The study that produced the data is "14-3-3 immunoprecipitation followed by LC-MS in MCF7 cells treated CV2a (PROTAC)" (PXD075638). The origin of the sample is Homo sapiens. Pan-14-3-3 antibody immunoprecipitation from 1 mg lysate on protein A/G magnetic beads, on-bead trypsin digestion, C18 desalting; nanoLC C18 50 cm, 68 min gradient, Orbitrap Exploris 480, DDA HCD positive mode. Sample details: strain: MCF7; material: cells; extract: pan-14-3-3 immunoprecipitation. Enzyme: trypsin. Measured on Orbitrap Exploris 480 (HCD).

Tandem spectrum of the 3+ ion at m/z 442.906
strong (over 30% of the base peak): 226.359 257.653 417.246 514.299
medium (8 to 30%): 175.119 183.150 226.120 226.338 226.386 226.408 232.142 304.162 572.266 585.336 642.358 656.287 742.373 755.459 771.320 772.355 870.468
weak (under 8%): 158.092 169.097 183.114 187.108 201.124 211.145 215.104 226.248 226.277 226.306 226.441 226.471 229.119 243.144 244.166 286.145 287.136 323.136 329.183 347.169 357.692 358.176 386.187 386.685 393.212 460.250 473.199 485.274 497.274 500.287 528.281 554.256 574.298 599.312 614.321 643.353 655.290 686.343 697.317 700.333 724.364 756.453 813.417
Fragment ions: [(175.119, "y1 +R"), (304.162, "y2 +E"), (417.246, "y3 +L"), (514.299, "y4 +P"), (257.653, "y4^2+"), (585.336, "y5 +A"), (642.358, "y6 +G"), (528.281, "y10^2+"), (201.124, "b2 +LS"), (243.144, "b5^2+ +ARG"), (813.417, "b9"), (158.092, "y1-NH3"), (287.136, "y2-NH3"), (497.274, "y4-NH3"), (183.114, "b2-H2O"), (244.166, "a3"), (169.097, "internal AP"), (183.150, "internal PL-CO"), (211.145, "internal PL"), (226.120, "internal GAP")]
Matches:
- LSARGAQ(deam)GAPLER: 55%
- LSARGAQ(deam)GALPER: 15%
Measured neutral mass: 1325.696 Da